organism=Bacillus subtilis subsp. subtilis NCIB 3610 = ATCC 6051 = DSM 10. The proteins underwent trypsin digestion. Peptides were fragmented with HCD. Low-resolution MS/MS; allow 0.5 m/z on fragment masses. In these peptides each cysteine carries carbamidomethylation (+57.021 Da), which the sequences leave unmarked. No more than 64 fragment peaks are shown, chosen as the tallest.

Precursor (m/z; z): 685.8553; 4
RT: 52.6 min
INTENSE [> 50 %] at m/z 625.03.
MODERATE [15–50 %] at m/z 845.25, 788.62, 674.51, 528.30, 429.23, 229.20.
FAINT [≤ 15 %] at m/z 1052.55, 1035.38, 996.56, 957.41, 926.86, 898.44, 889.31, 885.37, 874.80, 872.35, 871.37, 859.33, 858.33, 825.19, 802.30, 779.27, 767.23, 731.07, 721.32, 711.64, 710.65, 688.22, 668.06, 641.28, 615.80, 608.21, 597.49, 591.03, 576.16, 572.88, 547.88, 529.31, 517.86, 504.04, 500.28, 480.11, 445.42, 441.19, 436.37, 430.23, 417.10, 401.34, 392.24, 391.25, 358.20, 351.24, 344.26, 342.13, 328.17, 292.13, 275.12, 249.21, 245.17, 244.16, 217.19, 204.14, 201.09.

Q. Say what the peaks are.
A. 204.14 -> y2 +GK, 351.24 -> y3 +F, 608.21 -> y5 +QE, 721.32 -> y6 +L, 858.33 -> y7 +H, 957.41 -> y8 +V, 547.88 -> y9++ +H, 625.03 -> y11++ +PG, 674.51 -> y12++ +V, 731.07 -> y13++ +I, 788.62 -> y14++ +D, 845.25 -> y15++ +I, 245.17 -> b2 +PF, 358.20 -> b3 +I, 429.23 -> b4 +A, 528.30 -> b5 +V, 802.30 -> b7 +CN, 889.31 -> b8 +S, 445.42 -> b8++, 1052.55 -> b9 +Y, 711.64 -> b19+++, 871.37 -> b8-H2O, 217.19 -> a2, 430.23 -> b4 M+1, 529.31 -> b5 M+1, 859.33 -> y7 M+1

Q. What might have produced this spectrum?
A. PFIAVCNSYIDIVPGHVHLQEFGK
Conf.: confident

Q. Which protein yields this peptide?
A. Dihydroxy-acid dehydratase (ilvD, P51785), residues 35 to 58.

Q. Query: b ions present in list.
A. b2, b3, b4, b5, b7, b8, b9 and b19.